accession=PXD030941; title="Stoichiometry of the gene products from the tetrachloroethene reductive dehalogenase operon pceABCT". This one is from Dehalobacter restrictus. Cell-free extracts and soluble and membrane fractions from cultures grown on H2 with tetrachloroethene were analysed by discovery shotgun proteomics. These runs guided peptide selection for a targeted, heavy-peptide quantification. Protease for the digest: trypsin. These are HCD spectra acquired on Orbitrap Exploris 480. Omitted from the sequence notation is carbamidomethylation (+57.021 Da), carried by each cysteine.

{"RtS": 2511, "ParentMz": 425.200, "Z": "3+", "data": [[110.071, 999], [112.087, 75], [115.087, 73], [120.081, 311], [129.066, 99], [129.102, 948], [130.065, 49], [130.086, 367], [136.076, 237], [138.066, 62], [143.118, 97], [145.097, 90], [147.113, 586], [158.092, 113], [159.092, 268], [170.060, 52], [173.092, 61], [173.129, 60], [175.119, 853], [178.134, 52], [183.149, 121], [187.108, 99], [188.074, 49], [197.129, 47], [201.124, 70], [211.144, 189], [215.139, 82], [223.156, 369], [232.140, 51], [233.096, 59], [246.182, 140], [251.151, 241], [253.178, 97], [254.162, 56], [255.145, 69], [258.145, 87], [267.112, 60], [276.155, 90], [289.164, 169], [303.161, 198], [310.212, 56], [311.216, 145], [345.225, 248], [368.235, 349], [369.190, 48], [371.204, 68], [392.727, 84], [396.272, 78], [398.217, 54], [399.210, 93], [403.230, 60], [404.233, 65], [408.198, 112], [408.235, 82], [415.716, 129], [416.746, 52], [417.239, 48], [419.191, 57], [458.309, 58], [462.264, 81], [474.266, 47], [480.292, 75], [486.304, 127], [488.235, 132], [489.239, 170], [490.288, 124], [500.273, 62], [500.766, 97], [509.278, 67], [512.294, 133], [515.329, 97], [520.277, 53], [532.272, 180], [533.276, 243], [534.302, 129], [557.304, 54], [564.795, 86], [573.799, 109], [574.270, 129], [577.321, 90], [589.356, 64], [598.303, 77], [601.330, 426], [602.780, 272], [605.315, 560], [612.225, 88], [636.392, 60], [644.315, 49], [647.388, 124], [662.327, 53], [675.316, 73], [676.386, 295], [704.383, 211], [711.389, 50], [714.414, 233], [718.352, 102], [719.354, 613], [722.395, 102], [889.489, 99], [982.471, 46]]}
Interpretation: HETEDM(+15.99)GILGR (very strong)
Modifications: oxidation on M6; Elemental formula: C51H84N16O20S; Theoretical neutral mass: 1272.5769 Da; Intensity explained: 17%
Fragment annotation:
immonium H 110.07
y1 175.12
y3 345.23
y1-NH3 158.09
y5 515.33
b5 612.23
immonium R-NH3 112.09
b2 267.11
y4 458.31
y2 232.14